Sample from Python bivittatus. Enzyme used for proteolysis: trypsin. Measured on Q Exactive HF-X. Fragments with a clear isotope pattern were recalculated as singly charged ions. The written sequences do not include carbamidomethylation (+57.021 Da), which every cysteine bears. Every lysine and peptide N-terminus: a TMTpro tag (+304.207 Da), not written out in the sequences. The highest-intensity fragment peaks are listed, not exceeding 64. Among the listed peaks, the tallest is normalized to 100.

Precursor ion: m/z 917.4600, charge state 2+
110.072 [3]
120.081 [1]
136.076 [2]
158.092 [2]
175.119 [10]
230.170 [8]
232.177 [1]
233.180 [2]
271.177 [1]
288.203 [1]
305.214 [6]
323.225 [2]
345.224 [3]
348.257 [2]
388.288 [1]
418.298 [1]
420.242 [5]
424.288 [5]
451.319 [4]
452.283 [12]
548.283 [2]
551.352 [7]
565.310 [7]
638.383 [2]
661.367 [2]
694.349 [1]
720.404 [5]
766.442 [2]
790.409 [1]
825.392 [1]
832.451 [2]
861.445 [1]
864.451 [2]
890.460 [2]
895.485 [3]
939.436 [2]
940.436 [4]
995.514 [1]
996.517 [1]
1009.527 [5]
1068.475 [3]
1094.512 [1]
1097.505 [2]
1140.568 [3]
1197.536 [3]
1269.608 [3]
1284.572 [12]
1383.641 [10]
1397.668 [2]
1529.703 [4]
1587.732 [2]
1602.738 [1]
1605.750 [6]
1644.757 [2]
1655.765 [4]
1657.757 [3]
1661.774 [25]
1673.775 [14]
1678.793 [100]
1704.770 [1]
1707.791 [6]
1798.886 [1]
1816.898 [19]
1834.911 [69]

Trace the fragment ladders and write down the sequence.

Precursor neutral mass is 1832.905 Da (m/z 917.4600, charge state 2+).

The y ions, taken from the C-terminus, build up from water plus a proton (19.018):
y1 175.119: +156.101 = R
y2 288.203: +113.084 = L/I
y4 565.310: +277.107 = a gap (could be N + Y, in either order)
y5 694.349: +129.039 = E
y6 825.392: +131.043 = M
y7 939.436: +114.044 = N
y8 1068.475: +129.039 = E
The gap from the last y ion to the whole peptide (MH+) is 765.44, which corresponds to an unread stretch

Here is the b series, read from the N-terminus and starting from a proton (1.007):
b1 452.283: +451.276 = F with the terminal +304.21
b2 551.352: +99.069 = V
b3 638.383: +87.031 = S
b4 766.442: +128.059 = Q
b5 895.485: +129.043 = E
b6 1009.527: +114.042 = N
b7 1140.568: +131.041 = M
b8 1269.608: +129.040 = E

These singly charged ions give only part of the sequence: FVSQENME<277.107>LR. Each L may be isoleucine.

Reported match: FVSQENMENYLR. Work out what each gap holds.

277.107 = NY (calculated 277.106)
Its calculated mass is 1832.905 Da, and the precursor gives 1832.905.

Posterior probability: 0.99
What each peak is: 120.081: immonium F, 136.076: immonium Y, 158.092: y1-17, 175.119: y1, 271.177: y2-17, 288.203: y2, 305.214: tag ion, 424.288: a1, 452.283: b1, 548.283: y4-17, 551.352: b2, 565.310: y4, 638.383: b3, 694.349: y5, 766.442: b4, 825.392: y6, 895.485: b5, 939.436: y7, 1009.527: b6, 1068.475: y8, 1140.568: b7, 1269.608: b8, 1529.703: b10-17